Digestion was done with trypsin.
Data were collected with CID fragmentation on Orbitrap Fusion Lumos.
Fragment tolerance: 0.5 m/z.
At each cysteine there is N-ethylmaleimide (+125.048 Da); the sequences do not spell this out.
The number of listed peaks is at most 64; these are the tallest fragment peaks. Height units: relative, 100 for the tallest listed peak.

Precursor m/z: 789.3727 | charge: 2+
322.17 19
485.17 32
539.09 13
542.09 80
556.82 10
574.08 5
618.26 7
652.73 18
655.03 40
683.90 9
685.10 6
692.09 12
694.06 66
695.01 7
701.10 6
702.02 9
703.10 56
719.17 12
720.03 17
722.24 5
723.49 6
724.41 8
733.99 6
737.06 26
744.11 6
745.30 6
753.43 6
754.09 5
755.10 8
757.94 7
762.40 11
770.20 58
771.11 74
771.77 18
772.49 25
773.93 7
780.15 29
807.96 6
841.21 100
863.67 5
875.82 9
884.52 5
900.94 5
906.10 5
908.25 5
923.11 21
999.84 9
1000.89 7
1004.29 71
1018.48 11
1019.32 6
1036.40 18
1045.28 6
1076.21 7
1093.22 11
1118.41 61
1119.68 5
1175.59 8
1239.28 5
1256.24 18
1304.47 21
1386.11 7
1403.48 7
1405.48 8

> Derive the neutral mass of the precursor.
In daltons, 1576.731, from (m/z − 1.00728) × 2.

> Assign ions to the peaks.
322.17 is y2, 485.17 is y3, 542.09 is y4, 574.08 is b5, 652.73 is y10++, 655.03 is y5, 703.10 is y11++, 719.17 is b6-H2O, 720.03 is b6-NH3, 737.06 is b6, 770.20 is y6, 780.15 is precursor-H2O++, 841.21 is y7, 906.10 is b8-NH3, 923.11 is b8, 1004.29 is y8, 1018.48 is b9-H2O, 1036.40 is b9, 1076.21 is b10-NH3, 1093.22 is b10, 1118.41 is y9, 1239.28 is b11-NH3, 1256.24 is b11, 1304.47 is y10, 1403.48 is b12, 1405.48 is y11

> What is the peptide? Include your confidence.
{"ATTWNYADLGYFR": "confident, 99%"}

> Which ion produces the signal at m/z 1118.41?
The peak at m/z 1118.41 is y9: the last 9 residues (NYADLGYFR), charge 1+.

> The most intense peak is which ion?
The ion observed at m/z 841.21 is y7. It represents the last 7 residues (ADLGYFR), charge 1+.

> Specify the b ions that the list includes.
b5, b6, b8, b9, b10, b11 and b12.

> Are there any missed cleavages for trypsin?
No.